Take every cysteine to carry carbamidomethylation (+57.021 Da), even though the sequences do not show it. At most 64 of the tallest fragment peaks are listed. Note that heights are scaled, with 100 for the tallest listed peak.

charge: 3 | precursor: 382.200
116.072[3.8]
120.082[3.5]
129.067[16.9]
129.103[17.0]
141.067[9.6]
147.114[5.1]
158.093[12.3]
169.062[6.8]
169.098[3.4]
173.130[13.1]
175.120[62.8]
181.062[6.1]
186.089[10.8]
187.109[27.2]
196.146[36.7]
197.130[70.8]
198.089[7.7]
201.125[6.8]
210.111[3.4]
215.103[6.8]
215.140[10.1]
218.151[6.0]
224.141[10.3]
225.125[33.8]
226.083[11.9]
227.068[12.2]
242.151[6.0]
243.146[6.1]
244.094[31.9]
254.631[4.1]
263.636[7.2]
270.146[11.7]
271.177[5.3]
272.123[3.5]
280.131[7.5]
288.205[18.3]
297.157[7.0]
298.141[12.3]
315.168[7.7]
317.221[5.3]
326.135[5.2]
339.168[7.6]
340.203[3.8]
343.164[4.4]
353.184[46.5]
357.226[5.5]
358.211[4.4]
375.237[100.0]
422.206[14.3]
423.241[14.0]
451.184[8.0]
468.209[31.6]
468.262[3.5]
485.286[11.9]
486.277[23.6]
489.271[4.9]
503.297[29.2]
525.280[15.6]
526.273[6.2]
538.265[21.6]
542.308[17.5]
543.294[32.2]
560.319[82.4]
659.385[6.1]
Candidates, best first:
1. ELQDVGQSLR [very likely, 90%]
Backbone bonds with an ion: 6 of 9 | Protein: Spindle assembly abnormal protein 6 homolog (SASS6, Q6UVJ0) | Location: 428-437 | Neutral mass: 1143.578 Da
Peak labels: 158.093 y1-NH3, 173.130 int. SL-CO, 175.120 y1, 186.089 int. GQ, 187.109 int. DV-CO, 201.125 int. SL, 215.103 int. DV, 215.140 a2, 225.125 b2-H2O, 242.151 int. LQ, 243.146 y4-H2O++, 244.094 int. QD, 271.177 y2-NH3, 288.205 y2, 343.164 int. QDV, 353.184 b3-H2O, 357.226 y3-H2O, 358.211 y3-NH3, 375.237 y3, 468.209 b4-H2O, 485.286 y4-H2O, 503.297 y4, 542.308 y5-H2O, 543.294 y5-NH3, 560.319 y5, 659.385 y6

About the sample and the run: The material is from Homo sapiens. Protease: trypsin. Peptide fragmentation: HCD.